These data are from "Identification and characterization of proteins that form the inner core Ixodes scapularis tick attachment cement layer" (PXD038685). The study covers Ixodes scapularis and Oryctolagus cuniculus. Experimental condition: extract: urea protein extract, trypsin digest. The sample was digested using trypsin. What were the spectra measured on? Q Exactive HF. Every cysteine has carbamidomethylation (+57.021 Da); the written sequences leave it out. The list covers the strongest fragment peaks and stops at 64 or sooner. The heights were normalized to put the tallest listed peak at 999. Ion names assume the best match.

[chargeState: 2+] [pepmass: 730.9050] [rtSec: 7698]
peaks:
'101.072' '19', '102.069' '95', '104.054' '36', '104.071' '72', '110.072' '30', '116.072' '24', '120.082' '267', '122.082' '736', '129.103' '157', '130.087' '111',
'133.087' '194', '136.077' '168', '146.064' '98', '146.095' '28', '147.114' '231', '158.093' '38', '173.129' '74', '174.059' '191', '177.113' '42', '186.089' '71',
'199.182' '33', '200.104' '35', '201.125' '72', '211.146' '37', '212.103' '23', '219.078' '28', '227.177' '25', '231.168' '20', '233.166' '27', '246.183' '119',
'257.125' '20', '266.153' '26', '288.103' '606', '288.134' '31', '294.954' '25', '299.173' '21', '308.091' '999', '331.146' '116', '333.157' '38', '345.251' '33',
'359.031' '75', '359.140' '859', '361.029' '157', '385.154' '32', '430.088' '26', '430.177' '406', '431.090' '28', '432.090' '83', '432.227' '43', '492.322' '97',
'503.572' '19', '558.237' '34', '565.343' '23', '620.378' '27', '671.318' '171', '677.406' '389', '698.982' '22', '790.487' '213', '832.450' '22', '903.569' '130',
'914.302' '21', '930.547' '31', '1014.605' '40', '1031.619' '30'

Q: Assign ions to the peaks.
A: {"imm Q": 101.072, "imm M": 104.054, "imm F": 120.082, "y1-H2O+": 129.103, "y1-NH3+": 130.087, "a1+": 146.064, "y1+": 147.114, "internal NA-CO": 158.093, "b1+": 174.059, "internal NA": 186.089, "internal LI-CO": 199.182, "internal AQ": 200.104, "internal LI": 227.177, "y2+": 246.183, "internal NAA": 257.125, "b2+": 288.103, "internal IGQ": 299.173, "a3+": 331.146, "internal GQF": 333.157, "y3+": 345.251, "b3+": 359.140, "b4+": 430.177, "internal GQFV": 432.227, "y4+": 492.322, "b5+": 558.237, "y5+": 620.378, "b6+": 671.318, "y6+": 677.406, "y7+": 790.487, "y8+": 903.569, "y9-NH3+": 1014.605}

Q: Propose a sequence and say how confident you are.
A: [Acetyl]-MNAAQLIGQFVVK 99%

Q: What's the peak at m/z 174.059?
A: At m/z 174.059: b1+, corresponding to the first residue (M), charge 1+.